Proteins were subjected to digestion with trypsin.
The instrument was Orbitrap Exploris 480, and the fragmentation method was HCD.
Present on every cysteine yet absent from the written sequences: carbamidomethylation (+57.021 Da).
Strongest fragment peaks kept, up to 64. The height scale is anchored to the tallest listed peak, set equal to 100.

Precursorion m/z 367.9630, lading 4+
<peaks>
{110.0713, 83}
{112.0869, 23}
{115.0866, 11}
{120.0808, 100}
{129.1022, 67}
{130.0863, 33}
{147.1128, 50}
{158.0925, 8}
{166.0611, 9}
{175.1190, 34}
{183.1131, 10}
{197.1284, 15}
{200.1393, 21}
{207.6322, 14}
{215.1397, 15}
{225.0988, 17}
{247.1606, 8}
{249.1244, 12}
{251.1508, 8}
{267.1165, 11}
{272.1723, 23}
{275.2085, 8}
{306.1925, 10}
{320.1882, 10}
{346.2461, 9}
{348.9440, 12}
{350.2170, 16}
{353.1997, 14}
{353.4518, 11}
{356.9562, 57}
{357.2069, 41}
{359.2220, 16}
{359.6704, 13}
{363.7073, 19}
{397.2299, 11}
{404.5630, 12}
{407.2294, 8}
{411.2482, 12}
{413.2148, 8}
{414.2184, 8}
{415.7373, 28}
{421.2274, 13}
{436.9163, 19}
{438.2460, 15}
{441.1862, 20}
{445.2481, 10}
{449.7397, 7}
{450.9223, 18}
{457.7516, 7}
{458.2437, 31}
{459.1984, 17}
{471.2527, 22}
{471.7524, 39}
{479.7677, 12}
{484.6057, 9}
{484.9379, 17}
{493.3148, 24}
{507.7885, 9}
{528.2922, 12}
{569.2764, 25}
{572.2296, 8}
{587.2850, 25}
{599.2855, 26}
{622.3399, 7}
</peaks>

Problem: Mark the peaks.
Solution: 175.1190 is y1; 272.1723 is y2; 350.2170 is y6^2+; 415.7373 is y7^2+; 479.7677 is y8^2+; 528.2922 is y9^2+; 404.5630 is y10^3+; 207.6322 is b3^2+; 320.1882 is b5^2+; 421.2274 is b7^2+; 471.7524 is b8^2+; 158.0925 is y1-NH3; 411.2482 is y3-NH3; 471.2527 is y8-NH3^2+; 397.2299 is b3-NH3; 622.3399 is b5-NH3; 363.7073 is precursor-NH3^4+; 112.0869 is immonium R-NH3

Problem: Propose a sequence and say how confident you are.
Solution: TRRPQMATVRPR
ID confidence: 99%
Runners-up: nothing close

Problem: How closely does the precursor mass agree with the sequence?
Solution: The calculated m/z is 367.9624, so the error is +1.6 ppm.

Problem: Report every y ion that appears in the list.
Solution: y1, y2, y6, y7, y8, y9 and y10.

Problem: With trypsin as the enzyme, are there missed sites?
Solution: Number missed: 1, directly after R2.